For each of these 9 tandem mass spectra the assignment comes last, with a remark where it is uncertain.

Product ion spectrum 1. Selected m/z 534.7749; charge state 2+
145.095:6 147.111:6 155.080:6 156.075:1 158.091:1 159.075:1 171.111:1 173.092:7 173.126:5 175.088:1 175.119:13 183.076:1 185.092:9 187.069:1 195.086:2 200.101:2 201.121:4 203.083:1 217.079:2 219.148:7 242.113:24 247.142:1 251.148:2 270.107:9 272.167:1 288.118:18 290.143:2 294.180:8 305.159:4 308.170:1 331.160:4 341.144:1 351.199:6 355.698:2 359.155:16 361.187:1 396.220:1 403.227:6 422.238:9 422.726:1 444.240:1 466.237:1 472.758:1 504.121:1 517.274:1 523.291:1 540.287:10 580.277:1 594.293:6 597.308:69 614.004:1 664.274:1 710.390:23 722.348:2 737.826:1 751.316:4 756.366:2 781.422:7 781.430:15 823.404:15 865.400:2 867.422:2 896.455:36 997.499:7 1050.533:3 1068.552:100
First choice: ATDAIGHLDR, probability 0.99
Identified fragments:
597.31 → y5
896.46 → y8
710.39 → y6
288.12 → b3
359.16 → b4
781.43 → y7
175.12 → y1
540.29 → y4
270.11 → b3-H2O
997.50 → y9
173.09 → b2
403.23 → y3
145.10 → a2
155.08 → b2-H2O
331.16 → a4
290.14 → y2
217.08 → internal TD
355.70 → y6^2+
195.09 → internal GH
251.15 → internal HL
580.28 → y5-NH3
158.09 → y1-NH3
308.17 → internal IGH
187.07 → internal DA
159.08 → internal DA-CO
171.11 → internal IG
341.14 → b4-H2O

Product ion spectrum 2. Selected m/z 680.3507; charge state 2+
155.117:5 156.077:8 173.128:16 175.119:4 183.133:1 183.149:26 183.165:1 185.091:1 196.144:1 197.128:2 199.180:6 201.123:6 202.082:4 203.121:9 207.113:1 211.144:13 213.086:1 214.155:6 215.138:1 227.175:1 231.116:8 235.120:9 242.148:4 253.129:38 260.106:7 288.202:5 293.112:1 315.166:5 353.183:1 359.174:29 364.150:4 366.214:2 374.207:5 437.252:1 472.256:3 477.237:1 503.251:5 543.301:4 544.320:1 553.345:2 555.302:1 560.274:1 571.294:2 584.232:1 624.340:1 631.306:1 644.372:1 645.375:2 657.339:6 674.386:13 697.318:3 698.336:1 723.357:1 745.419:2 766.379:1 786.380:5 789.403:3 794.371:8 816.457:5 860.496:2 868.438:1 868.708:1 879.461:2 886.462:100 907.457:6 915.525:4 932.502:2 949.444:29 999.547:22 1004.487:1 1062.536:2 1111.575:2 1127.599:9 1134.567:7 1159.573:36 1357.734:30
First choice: IPSLEEM[+15.9949]QQLR, probability 0.50
Identified fragments:
949.44 → y7
183.15 → a2
211.14 → b2
288.20 → y2
175.12 → y1
1062.54 → y8
544.32 → y4

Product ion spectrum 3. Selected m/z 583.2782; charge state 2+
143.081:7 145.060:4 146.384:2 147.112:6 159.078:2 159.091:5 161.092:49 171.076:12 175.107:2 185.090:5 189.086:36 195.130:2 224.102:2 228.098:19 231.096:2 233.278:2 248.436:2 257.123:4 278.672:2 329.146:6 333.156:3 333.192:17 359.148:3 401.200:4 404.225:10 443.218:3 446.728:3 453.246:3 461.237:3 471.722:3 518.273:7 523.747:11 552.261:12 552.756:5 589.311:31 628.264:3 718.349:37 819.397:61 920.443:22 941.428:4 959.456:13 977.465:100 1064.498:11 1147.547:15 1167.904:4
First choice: TSGTTEANAWK, probability 0.99
Identified fragments:
977.47 → y9
819.40 → y7
161.09 → a2
718.35 → y6
189.09 → b2
589.31 → y5
920.44 → y8
228.10 → b3-H2O
333.19 → y2
959.46 → y9-H2O
171.08 → b2-H2O
523.75 → y10-H2O^2+
1064.50 → y10
404.23 → y3
518.27 → y4
147.11 → y1
329.15 → b4-H2O
159.09 → W immonium
257.12 → internal ANA
401.20 → y7-H2O^2+
145.06 → internal SG
231.10 → internal TE
159.08 → internal GT

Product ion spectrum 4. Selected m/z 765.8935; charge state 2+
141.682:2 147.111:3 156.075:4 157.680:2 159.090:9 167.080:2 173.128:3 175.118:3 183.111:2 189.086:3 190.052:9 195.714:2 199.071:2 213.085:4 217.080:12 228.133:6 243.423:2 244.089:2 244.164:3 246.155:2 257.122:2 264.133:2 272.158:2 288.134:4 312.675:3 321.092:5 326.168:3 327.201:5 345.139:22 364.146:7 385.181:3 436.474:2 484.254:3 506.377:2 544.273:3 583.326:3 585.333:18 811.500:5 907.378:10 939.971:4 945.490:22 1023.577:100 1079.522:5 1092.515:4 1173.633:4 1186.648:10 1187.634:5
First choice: SEQYPDLLPLEAR, probability 0.99
Identified fragments:
1023.58 → y9
345.14 → b3
585.33 → y5
217.08 → b2
1186.65 → y10
811.50 → y7
213.09 → internal PD
189.09 → a2
175.12 → y1
326.17 → internal PDL
246.16 → y2
199.07 → b2-H2O

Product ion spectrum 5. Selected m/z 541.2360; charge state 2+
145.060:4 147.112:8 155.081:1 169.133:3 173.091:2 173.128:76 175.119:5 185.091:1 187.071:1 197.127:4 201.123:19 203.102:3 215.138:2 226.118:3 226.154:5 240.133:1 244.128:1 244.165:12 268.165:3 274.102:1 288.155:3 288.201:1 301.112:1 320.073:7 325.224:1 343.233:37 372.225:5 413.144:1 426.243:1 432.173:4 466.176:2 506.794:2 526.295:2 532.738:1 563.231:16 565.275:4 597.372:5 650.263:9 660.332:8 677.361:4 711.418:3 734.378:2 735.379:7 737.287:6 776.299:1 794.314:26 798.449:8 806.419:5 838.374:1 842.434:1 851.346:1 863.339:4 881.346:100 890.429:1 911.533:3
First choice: unassigned

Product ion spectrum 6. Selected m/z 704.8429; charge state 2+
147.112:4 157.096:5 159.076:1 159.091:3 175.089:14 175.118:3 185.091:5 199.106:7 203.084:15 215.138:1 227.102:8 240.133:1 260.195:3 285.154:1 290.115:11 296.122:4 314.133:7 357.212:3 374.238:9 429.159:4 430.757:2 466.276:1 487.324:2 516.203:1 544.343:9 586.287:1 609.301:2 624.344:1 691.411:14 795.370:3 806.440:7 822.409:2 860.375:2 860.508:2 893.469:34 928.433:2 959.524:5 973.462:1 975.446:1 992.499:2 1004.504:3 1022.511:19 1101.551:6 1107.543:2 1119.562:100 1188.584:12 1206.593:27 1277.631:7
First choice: MASPESDFGINLK, probability 0.99
Identified fragments:
1119.56 → y10
893.47 → y8
1206.59 → y11
1022.51 → y9
203.08 → b2
175.09 → a2
691.41 → y6
1188.58 → y11-H2O
290.12 → b3
374.24 → y3
544.34 → y5
227.10 → internal PE
314.13 → internal SPE
1277.63 → y12
806.44 → y7
199.11 → internal PE-CO
1101.55 → y10-H2O
157.10 → internal SP-CO
185.09 → internal SP
296.12 → internal SPE-H2O
147.11 → y1
429.16 → internal PESD
260.20 → y2
1004.50 → y9-H2O
357.21 → y3-NH3
487.32 → y4
285.15 → internal GIN
159.08 → internal AS

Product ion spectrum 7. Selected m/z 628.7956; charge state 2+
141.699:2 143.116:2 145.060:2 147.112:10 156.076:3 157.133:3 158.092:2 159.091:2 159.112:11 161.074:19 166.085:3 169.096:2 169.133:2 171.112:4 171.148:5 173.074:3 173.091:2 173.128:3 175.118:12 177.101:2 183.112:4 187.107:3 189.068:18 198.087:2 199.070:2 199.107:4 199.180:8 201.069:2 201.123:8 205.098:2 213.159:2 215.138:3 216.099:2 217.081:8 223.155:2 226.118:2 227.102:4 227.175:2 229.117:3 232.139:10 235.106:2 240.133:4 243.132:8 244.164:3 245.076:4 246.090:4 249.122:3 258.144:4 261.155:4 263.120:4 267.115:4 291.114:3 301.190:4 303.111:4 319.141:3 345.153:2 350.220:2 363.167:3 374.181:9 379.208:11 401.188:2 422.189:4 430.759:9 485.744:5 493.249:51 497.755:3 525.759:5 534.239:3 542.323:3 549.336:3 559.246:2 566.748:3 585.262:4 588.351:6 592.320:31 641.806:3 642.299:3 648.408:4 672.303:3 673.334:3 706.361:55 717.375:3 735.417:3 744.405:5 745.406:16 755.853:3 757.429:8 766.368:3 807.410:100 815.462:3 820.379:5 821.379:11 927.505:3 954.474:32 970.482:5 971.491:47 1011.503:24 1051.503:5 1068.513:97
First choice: GMGGFTNVNFGR, probability 0.99
Identified fragments:
807.41 → y7
1068.51 → y10
706.36 → y6
493.25 → y4
954.47 → y8
592.32 → y5
1011.50 → y9
161.07 → a2
189.07 → b2
175.12 → y1
379.21 → y3
232.14 → y2
525.76 → y10-H2O^2+
303.11 → b4
246.09 → b3
363.17 → internal FTN
249.12 → internal FT
319.14 → internal NFG
345.15 → internal FTN-H2O
177.10 → internal GF-CO
205.10 → internal GF
158.09 → y1-NH3
198.09 → internal TN-H2O
216.10 → internal TN

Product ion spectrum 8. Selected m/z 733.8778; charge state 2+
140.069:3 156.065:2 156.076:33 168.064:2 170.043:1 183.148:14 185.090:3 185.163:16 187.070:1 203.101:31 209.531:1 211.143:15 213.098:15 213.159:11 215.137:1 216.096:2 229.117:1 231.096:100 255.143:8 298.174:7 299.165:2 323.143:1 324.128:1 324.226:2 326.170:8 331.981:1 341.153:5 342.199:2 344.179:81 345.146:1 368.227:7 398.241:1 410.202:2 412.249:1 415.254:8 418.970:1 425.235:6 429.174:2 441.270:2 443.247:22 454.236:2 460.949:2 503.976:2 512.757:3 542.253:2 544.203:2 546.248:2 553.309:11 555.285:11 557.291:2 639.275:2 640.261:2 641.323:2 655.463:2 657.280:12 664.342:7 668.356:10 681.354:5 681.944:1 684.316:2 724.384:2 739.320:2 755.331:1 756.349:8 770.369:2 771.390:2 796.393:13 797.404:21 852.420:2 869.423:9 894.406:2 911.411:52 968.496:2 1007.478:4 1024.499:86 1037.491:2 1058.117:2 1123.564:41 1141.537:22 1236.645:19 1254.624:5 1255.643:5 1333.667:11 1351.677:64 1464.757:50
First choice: SYM[+15.9949]ELLVSIALDP, probability 0.25
Identified fragments:
231.10 → y2
344.18 → y3
1351.68 → b12
1123.56 → b10
1236.65 → b11
1333.67 → b12-H2O
326.17 → y3-H2O
852.42 → b7
640.26 → b5

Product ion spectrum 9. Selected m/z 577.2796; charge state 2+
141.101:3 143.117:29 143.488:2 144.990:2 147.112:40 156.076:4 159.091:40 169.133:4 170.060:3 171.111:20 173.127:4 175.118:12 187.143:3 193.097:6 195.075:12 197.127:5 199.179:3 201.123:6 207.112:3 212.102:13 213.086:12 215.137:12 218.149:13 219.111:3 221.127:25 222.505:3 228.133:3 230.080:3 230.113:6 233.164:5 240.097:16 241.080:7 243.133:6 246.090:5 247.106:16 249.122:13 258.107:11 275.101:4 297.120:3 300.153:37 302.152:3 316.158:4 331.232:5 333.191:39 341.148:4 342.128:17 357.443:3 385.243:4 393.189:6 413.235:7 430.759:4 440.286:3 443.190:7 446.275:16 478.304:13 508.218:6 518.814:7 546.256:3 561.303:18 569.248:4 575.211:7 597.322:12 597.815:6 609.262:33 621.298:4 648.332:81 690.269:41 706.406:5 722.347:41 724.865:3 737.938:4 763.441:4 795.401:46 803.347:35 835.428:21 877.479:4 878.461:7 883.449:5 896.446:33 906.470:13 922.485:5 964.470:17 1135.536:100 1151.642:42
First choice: QETFSDLWK, probability 0.99
Identified fragments:
648.33 → y5
795.40 → y6
690.27 → b6-H2O
159.09 → W immonium
147.11 → y1
333.19 → y2
803.35 → b7-H2O
896.45 → y7
561.30 → y4
342.13 → b3-NH3
240.10 → b2-H2O
446.28 → y3
258.11 → b2
241.08 → b2-NH3
230.11 → a2
316.16 → y5-NH3^2+
341.15 → b3-H2O

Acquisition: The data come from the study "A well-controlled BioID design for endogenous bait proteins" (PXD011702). Sampled organism(s): Homo sapiens. Cleaved with trypsin. MS used: Q Exactive. Multiply charged fragments may be listed at their singly charged m/z, since the data were charge-deconvoluted.